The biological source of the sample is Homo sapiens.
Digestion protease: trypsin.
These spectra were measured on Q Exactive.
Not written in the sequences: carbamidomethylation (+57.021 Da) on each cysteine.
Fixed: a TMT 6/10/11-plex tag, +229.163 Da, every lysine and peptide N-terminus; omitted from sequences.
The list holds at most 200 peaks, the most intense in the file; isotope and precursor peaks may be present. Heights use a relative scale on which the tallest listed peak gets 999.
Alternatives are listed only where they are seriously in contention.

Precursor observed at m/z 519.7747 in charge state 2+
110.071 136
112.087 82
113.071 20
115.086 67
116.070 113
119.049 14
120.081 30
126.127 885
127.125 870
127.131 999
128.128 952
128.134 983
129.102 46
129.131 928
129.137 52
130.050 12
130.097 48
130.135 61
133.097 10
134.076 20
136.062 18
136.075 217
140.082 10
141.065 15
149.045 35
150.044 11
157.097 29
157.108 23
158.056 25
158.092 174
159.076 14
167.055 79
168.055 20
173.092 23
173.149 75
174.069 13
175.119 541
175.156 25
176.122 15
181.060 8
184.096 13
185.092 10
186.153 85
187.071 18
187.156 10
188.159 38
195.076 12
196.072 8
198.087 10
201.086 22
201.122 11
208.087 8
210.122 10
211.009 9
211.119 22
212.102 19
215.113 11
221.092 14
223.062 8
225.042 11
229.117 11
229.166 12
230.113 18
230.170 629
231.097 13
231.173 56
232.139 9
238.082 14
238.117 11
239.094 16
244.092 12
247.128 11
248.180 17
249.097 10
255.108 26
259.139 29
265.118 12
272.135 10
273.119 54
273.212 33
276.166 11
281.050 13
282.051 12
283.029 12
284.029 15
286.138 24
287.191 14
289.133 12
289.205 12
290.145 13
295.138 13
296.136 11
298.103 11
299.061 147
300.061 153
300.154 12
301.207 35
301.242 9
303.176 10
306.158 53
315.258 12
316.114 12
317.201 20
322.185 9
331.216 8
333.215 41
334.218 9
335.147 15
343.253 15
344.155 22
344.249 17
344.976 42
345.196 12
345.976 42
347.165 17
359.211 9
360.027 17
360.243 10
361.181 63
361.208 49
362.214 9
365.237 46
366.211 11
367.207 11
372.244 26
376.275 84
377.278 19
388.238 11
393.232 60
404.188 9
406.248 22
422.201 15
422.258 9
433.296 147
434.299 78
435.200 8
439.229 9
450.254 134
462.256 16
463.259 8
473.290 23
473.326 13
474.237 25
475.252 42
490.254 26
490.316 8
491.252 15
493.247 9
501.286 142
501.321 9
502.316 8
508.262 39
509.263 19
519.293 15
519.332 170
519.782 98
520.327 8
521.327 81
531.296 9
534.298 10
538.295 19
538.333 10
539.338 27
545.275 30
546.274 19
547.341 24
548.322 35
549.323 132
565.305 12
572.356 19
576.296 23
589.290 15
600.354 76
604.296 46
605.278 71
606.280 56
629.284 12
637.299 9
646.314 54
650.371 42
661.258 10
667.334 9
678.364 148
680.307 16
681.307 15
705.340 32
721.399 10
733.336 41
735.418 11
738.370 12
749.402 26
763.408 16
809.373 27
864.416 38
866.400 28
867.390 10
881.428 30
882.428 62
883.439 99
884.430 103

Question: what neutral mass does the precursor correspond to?
Subtract 1.00728 from the m/z and multiply the result by 2: 1037.535 Da.

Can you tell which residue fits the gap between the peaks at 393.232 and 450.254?
The gap amounts to 57.022; the matching residue is glycine (G) at residue mass 57.021.

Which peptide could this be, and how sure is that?
1. YGVQ[+0.9840]ADR: 99%

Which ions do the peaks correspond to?
112.09 Imm-R-NH3
126.13 reporter ion
127.13 reporter ion
127.13 reporter ion
128.13 reporter ion
128.13 reporter ion
129.13 reporter ion
129.14 reporter ion
130.14 reporter ion
136.08 Imm-Y
157.11 y1-H2O
158.09 y1-NH3
175.12 y1
176.12 y1 13C
230.17 cleaved tag
231.17 cleaved tag 13C
272.14 y2-H2O
273.12 y2-NH3
286.14 int(GVQ[+0.9840])
290.15 y2
300.15 int(VQ[+0.9840]A)
316.11 int(Q[+0.9840]AD)
344.16 y3-NH3
361.18 y3
365.24 a1
393.23 b1
422.26 a2
450.25 b2
549.32 b3
589.29 y5
629.28 y6-NH3
646.31 y6
650.37 a4
678.36 b4
749.40 b5